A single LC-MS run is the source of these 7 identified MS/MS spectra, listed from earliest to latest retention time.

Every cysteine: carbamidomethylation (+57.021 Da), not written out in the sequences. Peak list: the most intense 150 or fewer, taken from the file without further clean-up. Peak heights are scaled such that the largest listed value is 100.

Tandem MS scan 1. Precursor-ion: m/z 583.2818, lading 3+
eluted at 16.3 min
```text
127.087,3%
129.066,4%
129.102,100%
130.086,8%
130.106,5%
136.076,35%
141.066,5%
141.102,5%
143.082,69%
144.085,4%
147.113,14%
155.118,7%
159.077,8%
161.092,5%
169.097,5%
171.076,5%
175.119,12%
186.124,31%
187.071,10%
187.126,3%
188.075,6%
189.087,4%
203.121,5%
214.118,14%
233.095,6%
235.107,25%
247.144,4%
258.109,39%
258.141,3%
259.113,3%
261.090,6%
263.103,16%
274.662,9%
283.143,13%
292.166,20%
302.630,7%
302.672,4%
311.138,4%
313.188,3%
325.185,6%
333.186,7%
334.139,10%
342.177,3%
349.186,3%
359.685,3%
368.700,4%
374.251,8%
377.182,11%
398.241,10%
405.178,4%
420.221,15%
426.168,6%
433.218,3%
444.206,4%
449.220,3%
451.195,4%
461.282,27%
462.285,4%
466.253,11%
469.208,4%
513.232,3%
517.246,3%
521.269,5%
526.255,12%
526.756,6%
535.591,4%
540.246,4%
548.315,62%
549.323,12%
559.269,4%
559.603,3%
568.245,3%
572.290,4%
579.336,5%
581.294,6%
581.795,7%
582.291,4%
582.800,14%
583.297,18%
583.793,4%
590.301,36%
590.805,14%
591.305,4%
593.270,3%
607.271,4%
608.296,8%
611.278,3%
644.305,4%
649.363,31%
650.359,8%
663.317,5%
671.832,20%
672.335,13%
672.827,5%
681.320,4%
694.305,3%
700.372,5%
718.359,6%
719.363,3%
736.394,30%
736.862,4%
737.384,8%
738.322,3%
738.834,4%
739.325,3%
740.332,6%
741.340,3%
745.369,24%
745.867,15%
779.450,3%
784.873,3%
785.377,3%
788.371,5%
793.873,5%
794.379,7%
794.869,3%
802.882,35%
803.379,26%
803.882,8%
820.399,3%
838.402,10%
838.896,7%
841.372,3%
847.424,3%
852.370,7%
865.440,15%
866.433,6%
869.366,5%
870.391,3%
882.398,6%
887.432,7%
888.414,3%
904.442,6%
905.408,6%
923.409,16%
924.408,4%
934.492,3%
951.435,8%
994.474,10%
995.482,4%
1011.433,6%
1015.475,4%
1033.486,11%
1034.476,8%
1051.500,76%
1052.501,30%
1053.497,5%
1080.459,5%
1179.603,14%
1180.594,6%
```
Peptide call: AADFYKGEESTSSARK with an M+1 precursor (very high, 99%)
Calculated monoisotopic mass: 1745.8220 Da
Source protein: N ethylmaleimide sensitive factor attachment (EmuJ_000906800, A0A068YA79)
Annotation:
  147.113 y1+
  374.251 y3+
  461.282 y4+
  548.315 y5+
  274.662 y5++
  649.363 y6+
  325.185 y6++
  736.394 y7+
  368.700 y7++
  865.440 y8+
  433.218 y8++
  994.474 y9+
  1051.500 y10+
  526.255 y10++
  1179.603 y11+
  590.301 y11++
  671.832 y12++
  745.369 y13++
  802.882 y14++
  535.591 y14+++
  838.402 y15++
  559.269 y15+++
  143.082 b2+
  258.109 b3+
  405.178 b4+
  568.245 b5+
  377.182 b7++
  882.398 b8+
  1011.433 b9+
  129.102 y1-H2O+
  130.086 y1-NH3+
  847.424 y8-H2O+
  1033.486 y10-H2O+
  1034.476 y10-NH3+
  517.246 y10-H2O++
  581.294 y11-H2O++
  663.317 y12-NH3++
  736.862 y13-NH3++
  793.873 y14-H2O++
  794.379 y14-NH3++
  1080.459 b10-H2O+
  540.246 a5+
  141.066 internal SA-H2O
  159.077 internal SA
  161.092 internal ST-CO
  171.076 internal ST-H2O
  186.124 internal KG
  187.071 internal AD
  189.087 internal ST
  235.107 internal DF-CO
  263.103 internal DF
  283.143 internal FY-CO
  292.166 internal YK
  311.138 internal FY
  334.139 internal ADF
  349.186 internal YKG
  426.168 internal DFY
  444.206 internal KGEE
  136.076 imm. Y
  130.106 y1-H2O+ 13C
  144.085 b2+ 13C
  187.126 internal KG 13C
  259.113 b3+ 13C
  462.285 y4+ 13C
  526.756 y10++ 13C
  549.323 y5+ 13C
  559.603 y15+++ 13C
  581.795 y11-H2O++ 13C
  590.805 y11++ 13C
  591.305 y11++ 13C2
  672.335 y12++ 13C
  745.867 y13++ 13C
  803.379 y14++ 13C
  803.882 y14++ 13C2
  995.482 y9+ 13C
  1052.501 y10+ 13C
  1053.497 y10+ 13C2

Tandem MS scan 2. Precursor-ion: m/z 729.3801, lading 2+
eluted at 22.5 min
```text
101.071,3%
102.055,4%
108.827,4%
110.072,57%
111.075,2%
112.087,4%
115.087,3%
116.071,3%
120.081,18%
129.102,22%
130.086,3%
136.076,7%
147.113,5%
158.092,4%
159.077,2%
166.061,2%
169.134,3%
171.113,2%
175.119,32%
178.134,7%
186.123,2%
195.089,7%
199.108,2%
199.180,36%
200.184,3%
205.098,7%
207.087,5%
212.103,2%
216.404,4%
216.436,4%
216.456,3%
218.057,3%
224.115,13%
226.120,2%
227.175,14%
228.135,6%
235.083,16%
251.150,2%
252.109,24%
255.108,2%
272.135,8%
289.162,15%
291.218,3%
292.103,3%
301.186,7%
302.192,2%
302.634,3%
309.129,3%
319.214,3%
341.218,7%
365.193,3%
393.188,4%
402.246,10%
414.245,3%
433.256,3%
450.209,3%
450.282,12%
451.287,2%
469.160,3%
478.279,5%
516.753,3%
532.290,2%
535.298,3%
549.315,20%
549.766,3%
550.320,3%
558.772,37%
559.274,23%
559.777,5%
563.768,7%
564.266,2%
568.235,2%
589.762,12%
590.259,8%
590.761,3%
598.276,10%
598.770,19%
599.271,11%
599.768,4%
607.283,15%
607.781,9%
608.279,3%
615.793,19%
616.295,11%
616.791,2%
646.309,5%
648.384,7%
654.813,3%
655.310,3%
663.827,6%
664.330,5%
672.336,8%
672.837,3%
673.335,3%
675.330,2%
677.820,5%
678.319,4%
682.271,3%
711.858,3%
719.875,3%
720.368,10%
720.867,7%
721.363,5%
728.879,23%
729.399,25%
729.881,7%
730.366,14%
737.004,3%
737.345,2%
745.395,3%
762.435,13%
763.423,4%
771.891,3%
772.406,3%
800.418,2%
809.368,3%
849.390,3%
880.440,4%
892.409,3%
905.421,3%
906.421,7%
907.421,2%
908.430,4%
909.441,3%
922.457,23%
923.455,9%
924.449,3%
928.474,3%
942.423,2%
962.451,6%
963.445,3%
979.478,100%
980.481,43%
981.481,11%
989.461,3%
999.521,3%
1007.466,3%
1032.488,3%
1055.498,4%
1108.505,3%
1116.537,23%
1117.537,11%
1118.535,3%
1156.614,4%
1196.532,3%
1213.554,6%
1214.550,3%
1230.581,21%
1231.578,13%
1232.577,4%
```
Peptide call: IINHGCNVFINR with an M+1 precursor (very high, 99%)
Calculated monoisotopic mass: 1455.7405 Da
Source protein: T-complex protein 1 subunit beta (EmuJ_000702700, A0A068Y3Z8)
Annotation:
  175.119 y1+
  289.162 y2+
  402.246 y3+
  549.315 y4+
  648.384 y5+
  922.457 y7+
  979.478 y8+
  1116.537 y9+
  558.772 y9++
  1230.581 y10+
  615.793 y10++
  672.336 y11++
  227.175 b2+
  341.218 b3+
  478.279 b4+
  535.298 b5+
  809.368 b7+
  158.092 y1-NH3+
  272.135 y2-NH3+
  532.290 y4-NH3+
  745.395 y6-NH3+
  962.451 y8-NH3+
  1213.554 y10-NH3+
  607.283 y10-NH3++
  663.827 y11-NH3++
  199.180 a2+
  450.282 a4+
  719.875 p-H2O++
  720.368 p-NH3++
  728.879 p++
  195.089 internal HG
  224.115 internal NH-CO
  228.135 internal IN
  252.109 internal NH
  309.129 internal NHG
  365.193 internal INH
  469.160 internal NHGC
  110.072 imm. H
  112.087 imm. R-NH3
  120.081 imm. F
  111.075 imm. H 13C
  200.184 a2+ 13C
  451.287 a4+ 13C
  550.320 y4+ 13C
  559.274 y9++ 13C
  559.777 y9++ 13C2
  607.781 y10-NH3++ 13C
  608.279 y10-NH3++ 13C2
  616.295 y10++ 13C
  616.791 y10++ 13C2
  664.330 y11-NH3++ 13C
  672.837 y11++ 13C
  673.335 y11++ 13C2
  720.867 p-NH3++ 13C
  721.363 p-NH3++ 13C2
  923.455 y7+ 13C
  980.481 y8+ 13C
  981.481 y8+ 13C2
  1117.537 y9+ 13C
  1118.535 y9+ 13C2
  1214.550 y10-NH3+ 13C
  1231.578 y10+ 13C
  1232.577 y10+ 13C2

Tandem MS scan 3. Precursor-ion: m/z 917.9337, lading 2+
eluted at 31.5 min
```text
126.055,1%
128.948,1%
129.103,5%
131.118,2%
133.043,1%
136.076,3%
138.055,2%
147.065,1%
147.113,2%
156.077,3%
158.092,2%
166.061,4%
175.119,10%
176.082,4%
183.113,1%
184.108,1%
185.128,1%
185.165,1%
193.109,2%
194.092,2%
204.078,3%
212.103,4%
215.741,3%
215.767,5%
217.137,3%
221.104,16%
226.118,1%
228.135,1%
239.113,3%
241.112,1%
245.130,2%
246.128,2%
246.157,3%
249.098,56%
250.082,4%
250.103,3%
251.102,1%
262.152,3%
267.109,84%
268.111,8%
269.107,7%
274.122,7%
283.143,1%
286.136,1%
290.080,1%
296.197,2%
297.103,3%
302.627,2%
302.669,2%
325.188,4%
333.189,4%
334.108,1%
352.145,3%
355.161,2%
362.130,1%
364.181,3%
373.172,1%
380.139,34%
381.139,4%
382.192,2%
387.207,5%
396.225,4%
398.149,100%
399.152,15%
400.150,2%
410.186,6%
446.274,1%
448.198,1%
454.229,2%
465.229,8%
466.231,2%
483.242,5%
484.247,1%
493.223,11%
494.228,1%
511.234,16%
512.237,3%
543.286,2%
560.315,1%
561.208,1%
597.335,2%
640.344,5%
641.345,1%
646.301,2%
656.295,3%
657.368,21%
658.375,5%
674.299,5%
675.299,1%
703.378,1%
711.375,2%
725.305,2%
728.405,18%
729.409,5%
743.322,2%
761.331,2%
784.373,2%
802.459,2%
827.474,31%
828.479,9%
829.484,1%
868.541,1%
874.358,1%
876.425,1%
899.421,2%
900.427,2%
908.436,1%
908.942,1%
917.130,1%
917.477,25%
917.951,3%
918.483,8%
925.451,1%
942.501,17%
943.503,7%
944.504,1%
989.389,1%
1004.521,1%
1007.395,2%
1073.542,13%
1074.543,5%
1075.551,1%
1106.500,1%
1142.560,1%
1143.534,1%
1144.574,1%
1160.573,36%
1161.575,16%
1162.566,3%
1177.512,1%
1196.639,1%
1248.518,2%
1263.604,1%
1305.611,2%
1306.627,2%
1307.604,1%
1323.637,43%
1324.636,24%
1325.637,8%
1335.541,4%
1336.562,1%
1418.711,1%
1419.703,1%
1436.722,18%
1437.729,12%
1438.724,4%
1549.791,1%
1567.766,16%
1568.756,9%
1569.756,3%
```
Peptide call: EHMIYSMDVAPNLASR with an M+1 precursor (very high, 99%)
Calculated monoisotopic mass: 1832.8549 Da
Source protein: Cytochrome b c1 complex subunit 2 (EmuJ_000091700, A0A087VYA3)
Annotation:
  175.119 y1+
  262.152 y2+
  333.189 y3+
  446.274 y4+
  560.315 y5+
  657.368 y6+
  728.405 y7+
  827.474 y8+
  942.501 y9+
  1073.542 y10+
  1160.573 y11+
  1323.637 y12+
  1436.722 y13+
  1567.766 y14+
  267.109 b2+
  398.149 b3+
  511.234 b4+
  674.299 b5+
  761.331 b6+
  1007.395 b8+
  1177.512 b10+
  158.092 y1-NH3+
  543.286 y5-NH3+
  640.344 y6-NH3+
  711.375 y7-NH3+
  1142.560 y11-H2O+
  1418.711 y13-H2O+
  249.098 b2-H2O+
  380.139 b3-H2O+
  493.223 b4-H2O+
  743.322 b6-H2O+
  874.358 b7-H2O+
  989.389 b8-H2O+
  239.113 a2+
  483.242 a4+
  646.301 a5+
  908.436 p-H2O++
  184.108 internal PN-CO
  185.128 internal LA
  212.103 internal PN
  217.137 internal MI-CO
  228.135 internal NL
  241.112 internal HM-CO
  245.130 internal MI
  251.102 internal YS
  269.107 internal HM
  283.143 internal APN
  325.188 internal PNL
  334.108 internal SMD
  382.192 internal HMI
  396.225 internal APNL
  136.076 imm. Y
  250.103 b2-H2O+ 13C
  268.111 b2+ 13C
  381.139 b3-H2O+ 13C
  399.152 b3+ 13C
  484.247 a4+ 13C
  494.228 b4-H2O+ 13C
  512.237 b4+ 13C
  641.345 y6-NH3+ 13C
  658.375 y6+ 13C
  675.299 b5+ 13C
  729.409 y7+ 13C
  828.479 y8+ 13C
  829.484 y8+ 13C2
  908.942 p-H2O++ 13C
  943.503 y9+ 13C
  944.504 y9+ 13C2
  1074.543 y10+ 13C
  1075.551 y10+ 13C2
  1161.575 y11+ 13C
  1324.636 y12+ 13C
  1325.637 y12+ 13C2
  1419.703 y13-H2O+ 13C
  1437.729 y13+ 13C
  1438.724 y13+ 13C2
  1568.756 y14+ 13C
  1569.756 y14+ 13C2

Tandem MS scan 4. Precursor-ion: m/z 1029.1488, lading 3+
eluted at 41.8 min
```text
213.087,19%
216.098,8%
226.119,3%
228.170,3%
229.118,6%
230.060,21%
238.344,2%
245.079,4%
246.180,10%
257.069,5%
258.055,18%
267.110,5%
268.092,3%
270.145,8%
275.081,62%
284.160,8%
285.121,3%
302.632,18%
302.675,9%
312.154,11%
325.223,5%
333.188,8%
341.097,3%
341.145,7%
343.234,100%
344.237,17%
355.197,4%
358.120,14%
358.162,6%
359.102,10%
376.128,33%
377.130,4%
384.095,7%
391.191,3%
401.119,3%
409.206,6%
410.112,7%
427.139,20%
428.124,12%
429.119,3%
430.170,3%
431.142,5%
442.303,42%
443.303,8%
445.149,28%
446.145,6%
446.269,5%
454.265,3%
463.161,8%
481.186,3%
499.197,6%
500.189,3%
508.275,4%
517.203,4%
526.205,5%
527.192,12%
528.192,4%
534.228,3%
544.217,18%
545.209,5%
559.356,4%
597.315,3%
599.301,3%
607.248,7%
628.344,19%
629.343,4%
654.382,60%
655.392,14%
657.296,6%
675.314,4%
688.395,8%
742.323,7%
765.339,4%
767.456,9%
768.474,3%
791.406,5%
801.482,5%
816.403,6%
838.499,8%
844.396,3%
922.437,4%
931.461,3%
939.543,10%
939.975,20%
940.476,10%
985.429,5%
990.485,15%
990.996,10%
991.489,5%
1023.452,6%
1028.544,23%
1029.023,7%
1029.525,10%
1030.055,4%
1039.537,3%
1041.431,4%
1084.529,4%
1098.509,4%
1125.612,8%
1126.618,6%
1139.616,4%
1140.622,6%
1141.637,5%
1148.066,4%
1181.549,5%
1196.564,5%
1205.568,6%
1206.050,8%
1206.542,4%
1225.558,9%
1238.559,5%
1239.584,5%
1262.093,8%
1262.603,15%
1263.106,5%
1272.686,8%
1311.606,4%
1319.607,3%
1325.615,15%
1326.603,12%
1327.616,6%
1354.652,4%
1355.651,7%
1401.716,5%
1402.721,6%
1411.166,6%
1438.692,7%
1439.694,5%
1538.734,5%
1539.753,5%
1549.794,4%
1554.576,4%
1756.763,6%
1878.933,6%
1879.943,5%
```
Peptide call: CNTSVLDEADTPQDHEFWTALPDVPVK with an M+1 precursor (very high, 99%)
Calculated monoisotopic mass: 3083.4182 Da
Annotation:
  246.180 y2+
  343.234 y3+
  442.303 y4+
  654.382 y6+
  767.456 y7+
  838.499 y8+
  939.543 y9+
  1125.612 y10+
  1272.686 y11+
  1401.716 y12+
  1878.933 y16+
  939.975 y16++
  990.485 y17++
  1148.066 y20++
  1205.568 y21++
  1262.093 y22++
  275.081 b2+
  376.128 b3+
  463.161 b4+
  675.314 b6+
  228.170 y2-H2O+
  325.223 y3-H2O+
  628.344 y11-NH3++
  931.461 y16-NH3++
  1196.564 y21-H2O++
  257.069 b2-H2O+
  258.055 b2-NH3+
  358.120 b3-H2O+
  359.102 b3-NH3+
  445.149 b4-H2O+
  544.217 b5-H2O+
  545.209 b5-NH3+
  657.296 b6-H2O+
  213.087 internal PD
  216.098 internal NT
  226.119 internal PQ
  229.118 internal LD
  245.079 internal DE
  267.110 internal HE
  312.154 internal PDV
  341.145 internal PQD
  358.162 internal LDE
  409.206 internal PDVP
  431.142 internal DEAD
  508.275 internal PDVPV
  607.248 internal PQDHE
  344.237 y3+ 13C
  377.130 b3+ 13C
  443.303 y4+ 13C
  940.476 y16++ 13C
  1126.618 y10+ 13C
  1262.603 y22++ 13C
  1263.106 y22++ 13C2
  1402.721 y12+ 13C
  1879.943 y16+ 13C

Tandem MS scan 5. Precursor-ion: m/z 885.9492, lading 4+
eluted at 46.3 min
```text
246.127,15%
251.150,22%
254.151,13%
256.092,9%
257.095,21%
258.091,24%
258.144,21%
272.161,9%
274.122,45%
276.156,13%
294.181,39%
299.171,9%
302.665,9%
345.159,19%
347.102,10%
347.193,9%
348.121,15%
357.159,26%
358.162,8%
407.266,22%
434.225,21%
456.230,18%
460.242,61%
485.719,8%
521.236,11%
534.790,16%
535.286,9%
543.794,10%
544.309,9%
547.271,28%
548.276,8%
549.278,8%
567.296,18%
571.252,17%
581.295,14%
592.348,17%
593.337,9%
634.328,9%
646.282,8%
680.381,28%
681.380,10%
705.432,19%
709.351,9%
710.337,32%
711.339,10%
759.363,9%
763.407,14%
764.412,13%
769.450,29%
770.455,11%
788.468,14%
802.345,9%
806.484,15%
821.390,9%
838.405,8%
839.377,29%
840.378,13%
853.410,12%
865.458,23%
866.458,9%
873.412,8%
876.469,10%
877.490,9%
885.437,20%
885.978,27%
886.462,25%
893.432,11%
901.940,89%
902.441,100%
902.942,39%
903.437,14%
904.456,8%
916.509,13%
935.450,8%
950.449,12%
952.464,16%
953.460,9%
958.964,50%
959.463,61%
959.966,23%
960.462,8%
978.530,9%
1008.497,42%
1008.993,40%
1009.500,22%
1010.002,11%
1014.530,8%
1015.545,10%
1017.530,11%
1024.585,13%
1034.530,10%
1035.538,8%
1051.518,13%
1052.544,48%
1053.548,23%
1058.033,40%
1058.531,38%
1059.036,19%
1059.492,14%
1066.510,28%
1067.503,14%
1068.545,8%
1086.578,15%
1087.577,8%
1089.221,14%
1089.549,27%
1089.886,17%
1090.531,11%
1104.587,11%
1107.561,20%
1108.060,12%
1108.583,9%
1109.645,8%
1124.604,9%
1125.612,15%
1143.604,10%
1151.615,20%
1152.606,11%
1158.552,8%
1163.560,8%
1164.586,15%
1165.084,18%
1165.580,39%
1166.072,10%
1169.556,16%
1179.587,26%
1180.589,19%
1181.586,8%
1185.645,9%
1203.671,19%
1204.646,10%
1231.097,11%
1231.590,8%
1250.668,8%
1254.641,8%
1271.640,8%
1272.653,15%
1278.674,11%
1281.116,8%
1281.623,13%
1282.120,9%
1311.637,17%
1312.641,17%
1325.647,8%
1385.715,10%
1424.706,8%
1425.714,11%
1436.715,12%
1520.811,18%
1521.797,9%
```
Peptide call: LCPPVLGQLTMDVVVNPPRPGEPSFEQFSAEK with an M+2 precursor (very high, 99%)
Calculated monoisotopic mass: 3537.7636 Da
Source protein: alanine transaminase (EmuJ_000475400, A0A068Y5S3)
Annotation:
  276.156 y2+
  347.193 y3+
  434.225 y4+
  581.295 y5+
  709.351 y6+
  838.405 y7+
  1169.556 y10+
  853.410 y15++
  901.940 y16++
  958.964 y17++
  1008.497 y18++
  1058.033 y19++
  1107.561 y20++
  1281.116 y23++
  1089.221 y30+++
  274.122 b2+
  567.296 b5+
  680.381 b6+
  865.458 b8+
  978.530 b9+
  1325.647 b12+
  1424.706 b13+
  258.144 y2-H2O+
  893.432 y16-NH3++
  950.449 y17-NH3++
  549.278 b5-H2O+
  246.127 a2+
  294.181 internal PPV
  299.171 internal LGQ
  348.121 internal TMD
  407.266 internal PPVL
  592.348 internal PPVLGQ
  634.328 internal PPRPGE
  681.380 b6+ 13C
  866.458 b8+ 13C
  902.441 y16++ 13C
  902.942 y16++ 13C2
  903.437 y16++ 13C3
  959.463 y17++ 13C
  959.966 y17++ 13C2
  960.462 y17++ 13C3
  1008.993 y18++ 13C
  1009.500 y18++ 13C2
  1010.002 y18++ 13C3
  1058.531 y19++ 13C
  1059.036 y19++ 13C2
  1089.549 y30+++ 13C
  1089.886 y30+++ 13C2
  1108.060 y20++ 13C
  1281.623 y23++ 13C
  1282.120 y23++ 13C2
  1425.714 b13+ 13C

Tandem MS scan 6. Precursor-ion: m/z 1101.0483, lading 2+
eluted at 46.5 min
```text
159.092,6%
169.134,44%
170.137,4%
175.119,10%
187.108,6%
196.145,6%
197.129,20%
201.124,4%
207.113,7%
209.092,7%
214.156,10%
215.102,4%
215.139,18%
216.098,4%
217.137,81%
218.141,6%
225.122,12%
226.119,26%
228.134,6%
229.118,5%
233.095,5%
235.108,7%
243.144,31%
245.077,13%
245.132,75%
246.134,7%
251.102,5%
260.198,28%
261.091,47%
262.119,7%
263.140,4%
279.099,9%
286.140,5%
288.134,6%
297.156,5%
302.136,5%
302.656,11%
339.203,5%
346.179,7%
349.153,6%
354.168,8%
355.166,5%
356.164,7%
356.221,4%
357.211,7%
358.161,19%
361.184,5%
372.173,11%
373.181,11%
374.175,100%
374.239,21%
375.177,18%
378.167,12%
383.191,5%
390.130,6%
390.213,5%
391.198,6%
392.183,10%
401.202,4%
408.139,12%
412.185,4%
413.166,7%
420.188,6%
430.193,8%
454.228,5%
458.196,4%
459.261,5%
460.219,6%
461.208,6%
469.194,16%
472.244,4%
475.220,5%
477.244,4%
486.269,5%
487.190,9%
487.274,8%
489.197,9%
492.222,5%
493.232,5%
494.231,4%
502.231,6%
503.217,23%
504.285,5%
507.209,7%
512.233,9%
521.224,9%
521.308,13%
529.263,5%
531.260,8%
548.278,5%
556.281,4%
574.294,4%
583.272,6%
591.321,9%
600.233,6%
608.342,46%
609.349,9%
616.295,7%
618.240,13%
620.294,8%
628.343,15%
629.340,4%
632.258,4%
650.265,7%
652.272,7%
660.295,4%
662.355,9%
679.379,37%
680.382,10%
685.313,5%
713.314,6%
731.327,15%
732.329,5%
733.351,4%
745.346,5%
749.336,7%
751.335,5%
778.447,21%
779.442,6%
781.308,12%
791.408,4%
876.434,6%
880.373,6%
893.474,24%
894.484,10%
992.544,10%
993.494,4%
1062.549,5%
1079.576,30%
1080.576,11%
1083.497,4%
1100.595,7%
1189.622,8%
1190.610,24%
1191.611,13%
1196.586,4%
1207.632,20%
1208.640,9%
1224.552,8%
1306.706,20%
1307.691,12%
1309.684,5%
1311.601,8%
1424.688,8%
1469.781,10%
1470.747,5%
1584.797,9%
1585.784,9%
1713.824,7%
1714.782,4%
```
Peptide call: IMELEDYVQSVDVASFNKL with an M+1 precursor (very high, 99%)
Calculated monoisotopic mass: 2199.0769 Da
Source protein: Elongation factor 1 delta (EmuJ_000517100, A0A068Y6R4)
Annotation:
  260.198 y2+
  374.239 y3+
  521.308 y4+
  608.342 y5+
  679.379 y6+
  778.447 y7+
  893.474 y8+
  992.544 y9+
  1079.576 y10+
  1207.632 y11+
  1306.706 y12+
  1584.797 y14+
  1713.824 y15+
  245.132 b2+
  374.175 b3+
  731.327 b6+
  357.211 y3-NH3+
  504.285 y4-NH3+
  662.355 y6-NH3+
  1062.549 y10-NH3+
  1189.622 y11-H2O+
  1190.610 y11-NH3+
  356.164 b3-H2O+
  713.314 b6-H2O+
  217.137 a2+
  346.179 a3+
  187.108 internal SV
  207.113 internal SF-CO
  215.102 internal VD
  216.098 internal QS
  228.134 internal VQ
  233.095 internal ME-CO
  235.108 internal SF
  243.144 internal NK
  245.077 internal ED
  251.102 internal DY-CO
  261.091 internal ME
  262.119 internal FN
  263.140 internal YV
  279.099 internal DY
  286.140 internal DVA
  302.136 internal SVD
  349.153 internal SFN
  358.161 internal LED
  378.167 internal DYV
  390.130 internal EDY-H2O
  390.213 internal FNK
  391.198 internal YVQ
  401.202 internal SVDV
  408.139 internal EDY
  420.188 internal ASFN
  430.193 internal QSVD
  477.244 internal SFNK
  503.217 internal MELE
  507.209 internal EDYV
  521.224 internal LEDY
  218.141 a2+ 13C
  246.134 b2+ 13C
  375.177 b3+ 13C
  609.349 y5+ 13C
  680.382 y6+ 13C
  732.329 b6+ 13C
  894.484 y8+ 13C
  1080.576 y10+ 13C
  1191.611 y11-NH3+ 13C
  1208.640 y11+ 13C

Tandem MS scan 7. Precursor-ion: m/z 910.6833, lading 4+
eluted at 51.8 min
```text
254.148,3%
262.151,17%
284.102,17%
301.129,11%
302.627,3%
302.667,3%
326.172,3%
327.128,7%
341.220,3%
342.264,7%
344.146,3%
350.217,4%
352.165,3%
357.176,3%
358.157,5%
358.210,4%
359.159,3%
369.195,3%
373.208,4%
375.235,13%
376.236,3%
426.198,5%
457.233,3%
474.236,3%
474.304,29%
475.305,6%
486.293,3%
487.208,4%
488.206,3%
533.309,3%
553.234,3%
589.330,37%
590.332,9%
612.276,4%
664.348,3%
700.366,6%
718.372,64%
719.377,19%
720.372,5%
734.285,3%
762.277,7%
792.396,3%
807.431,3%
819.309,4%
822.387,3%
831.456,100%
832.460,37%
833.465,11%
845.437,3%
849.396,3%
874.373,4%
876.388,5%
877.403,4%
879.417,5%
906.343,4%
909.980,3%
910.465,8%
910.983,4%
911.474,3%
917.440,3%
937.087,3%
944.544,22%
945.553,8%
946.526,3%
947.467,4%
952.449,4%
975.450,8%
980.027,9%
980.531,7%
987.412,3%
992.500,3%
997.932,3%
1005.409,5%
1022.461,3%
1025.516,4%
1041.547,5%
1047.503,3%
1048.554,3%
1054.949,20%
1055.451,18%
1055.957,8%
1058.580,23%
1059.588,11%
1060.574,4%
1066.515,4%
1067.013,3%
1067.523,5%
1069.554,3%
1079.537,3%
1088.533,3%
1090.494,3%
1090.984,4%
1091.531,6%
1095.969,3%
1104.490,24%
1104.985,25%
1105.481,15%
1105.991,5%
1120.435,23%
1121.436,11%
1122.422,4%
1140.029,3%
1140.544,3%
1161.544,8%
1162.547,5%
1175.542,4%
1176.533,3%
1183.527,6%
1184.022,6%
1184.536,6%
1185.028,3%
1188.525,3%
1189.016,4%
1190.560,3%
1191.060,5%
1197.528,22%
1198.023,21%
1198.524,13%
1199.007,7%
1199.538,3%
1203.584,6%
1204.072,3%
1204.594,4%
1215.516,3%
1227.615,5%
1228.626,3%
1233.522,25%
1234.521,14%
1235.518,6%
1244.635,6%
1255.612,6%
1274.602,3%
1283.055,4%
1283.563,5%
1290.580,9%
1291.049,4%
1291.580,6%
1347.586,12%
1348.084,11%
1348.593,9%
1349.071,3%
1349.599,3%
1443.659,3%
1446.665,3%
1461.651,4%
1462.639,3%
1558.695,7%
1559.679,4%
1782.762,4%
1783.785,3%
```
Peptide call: DMGTYGHGSVDIPIDSHPNDVWWNILEDVLSR with an M+2 precursor (very high, 99%)
Calculated monoisotopic mass: 3636.6943 Da
Source protein: N-acyl-aliphatic-L-amino acid amidohydrolase (A0A068YAC3)
Annotation:
  262.151 y2+
  375.235 y3+
  474.304 y4+
  589.330 y5+
  718.372 y6+
  831.456 y7+
  944.544 y8+
  1058.580 y9+
  819.309 b8+
  906.343 b9+
  1005.409 b10+
  1120.435 b11+
  1233.522 b12+
  1443.659 b14+
  1558.695 b15+
  1782.762 b17+
  1054.949 b20++
  1104.490 b21++
  1197.528 b22++
  1347.586 b24++
  358.210 y3-NH3+
  700.366 y6-H2O+
  1215.516 b12-H2O+
  1095.969 b21-NH3++
  1188.525 b22-H2O++
  301.129 internal WN
  326.172 internal DIP
  327.128 internal PND
  341.220 internal NIL
  344.146 internal EDV
  426.198 internal PNDV
  487.208 internal WWN
  612.276 internal PNDVW
  376.236 y3+ 13C
  475.305 y4+ 13C
  590.332 y5+ 13C
  719.377 y6+ 13C
  832.460 y7+ 13C
  833.465 y7+ 13C2
  945.553 y8+ 13C
  1055.451 b20++ 13C
  1055.957 b20++ 13C2
  1059.588 y9+ 13C
  1104.985 b21++ 13C
  1105.481 b21++ 13C2
  1105.991 b21++ 13C3
  1121.436 b11+ 13C
  1198.023 b22++ 13C
  1198.524 b22++ 13C2
  1234.521 b12+ 13C
  1235.518 b12+ 13C2
  1348.084 b24++ 13C
  1348.593 b24++ 13C2

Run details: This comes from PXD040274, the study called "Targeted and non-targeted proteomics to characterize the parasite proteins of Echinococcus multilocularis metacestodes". Biological source: Echinococcus multilocularis. Experimental condition: material: metacestode vesicle tissue; method: nanoLC C18, Q Exactive, data-dependent label-free. Proteins were digested with trypsin. Fragmentation used: HCD.